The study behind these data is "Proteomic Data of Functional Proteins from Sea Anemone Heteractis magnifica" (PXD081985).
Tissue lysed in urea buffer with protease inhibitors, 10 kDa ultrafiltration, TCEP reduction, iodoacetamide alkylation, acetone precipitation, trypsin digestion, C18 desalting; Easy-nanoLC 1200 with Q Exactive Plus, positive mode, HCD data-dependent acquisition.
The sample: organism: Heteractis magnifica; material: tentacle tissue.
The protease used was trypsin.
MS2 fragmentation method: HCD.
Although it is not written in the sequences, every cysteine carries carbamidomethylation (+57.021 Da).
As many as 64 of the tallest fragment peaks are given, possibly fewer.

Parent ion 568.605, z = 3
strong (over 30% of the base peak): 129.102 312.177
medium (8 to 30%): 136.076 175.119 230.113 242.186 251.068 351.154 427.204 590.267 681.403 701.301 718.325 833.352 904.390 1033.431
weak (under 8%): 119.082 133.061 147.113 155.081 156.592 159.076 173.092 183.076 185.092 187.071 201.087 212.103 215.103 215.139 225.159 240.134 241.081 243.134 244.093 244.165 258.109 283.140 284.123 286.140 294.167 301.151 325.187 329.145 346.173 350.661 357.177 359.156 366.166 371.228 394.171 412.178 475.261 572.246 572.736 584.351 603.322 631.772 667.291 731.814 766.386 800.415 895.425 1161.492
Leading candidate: LKEATQEADQYDHR
Estimated probability: 99%
Other candidates: none close
Modifications: none
Formula: C71H110N22O27
Measured neutral mass: 1702.793 Da
Order taken from the database: L1-K2
Matched peaks: [(136.076, "immonium Y"), (155.081, "internal AT-H2O"), (156.592, "y2++"), (159.076, "internal AD-CO"), (173.092, "internal AT"), (175.119, "y1+"), (183.076, "internal EA-H2O"), (187.071, "internal AD"), (201.087, "internal EA"), (212.103, "internal TQ-H2O"), (225.159, "b2-NH3+"), (230.113, "internal TQ"), (242.186, "b2+"), (244.093, "internal DQ"), (258.109, "internal QE"), (283.140, "internal ATQ-H2O"), (294.167, "y2-H2O+"), (301.151, "internal ATQ"), (312.177, "y2+"), (329.145, "internal QEA"), (350.661, "y5-H2O++"), (351.154, "y5-NH3++"), (359.156, "internal TQE"), (371.228, "b3+"), (427.204, "y3+"), (572.736, "y9-NH3++"), (590.267, "y4+"), (631.772, "y10++"), (667.291, "y11++"), (701.301, "y5-NH3+"), (718.325, "y5+"), (731.814, "y12++"), (800.415, "b7+"), (833.352, "y6+"), (904.390, "y7+"), (1033.431, "y8+"), (1161.492, "y9+")]